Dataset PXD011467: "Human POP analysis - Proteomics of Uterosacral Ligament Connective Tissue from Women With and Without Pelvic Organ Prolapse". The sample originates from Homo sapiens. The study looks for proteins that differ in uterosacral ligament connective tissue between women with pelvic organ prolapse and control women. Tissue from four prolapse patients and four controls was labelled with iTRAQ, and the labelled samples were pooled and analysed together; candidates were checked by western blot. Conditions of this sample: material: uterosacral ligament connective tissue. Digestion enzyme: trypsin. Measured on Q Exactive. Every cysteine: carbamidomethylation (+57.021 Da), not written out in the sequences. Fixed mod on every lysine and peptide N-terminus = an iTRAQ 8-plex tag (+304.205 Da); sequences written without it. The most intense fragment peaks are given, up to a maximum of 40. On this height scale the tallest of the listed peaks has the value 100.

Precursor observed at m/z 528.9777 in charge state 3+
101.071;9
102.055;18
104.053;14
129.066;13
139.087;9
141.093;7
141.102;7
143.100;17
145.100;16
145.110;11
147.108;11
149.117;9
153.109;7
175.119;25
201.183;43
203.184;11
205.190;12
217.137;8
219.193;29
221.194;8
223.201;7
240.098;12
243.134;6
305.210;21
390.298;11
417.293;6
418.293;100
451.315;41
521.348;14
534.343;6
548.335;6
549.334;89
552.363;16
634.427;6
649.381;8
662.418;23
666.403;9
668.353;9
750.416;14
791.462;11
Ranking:
  LMIEQNTK (very strong, 99%)
Modified residues: only the fixed ones | Molecular formula: C55[13C]14H121N17[15N]2O20S | Mass error: -3.4 ppm | Bonds covered: 7 of 7 | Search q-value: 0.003 | From protein: Alpha-1-antitrypsin (SERPINA1, P01009) | Protein's organism: Homo sapiens | Precursor neutral mass: 1583.911 Da | Peptide ends: one end was not made by the enzyme
Identified fragments:
immonium Q 101.071
immonium E 102.055
immonium M 104.053
IE internal 243.134
whole tag 305.210
a1 390.298
b1 418.293
y1 451.315
b2 549.334
y2 552.363
a3 634.427
y3-NH3 649.381
b3 662.418
y3 666.403
b4 791.462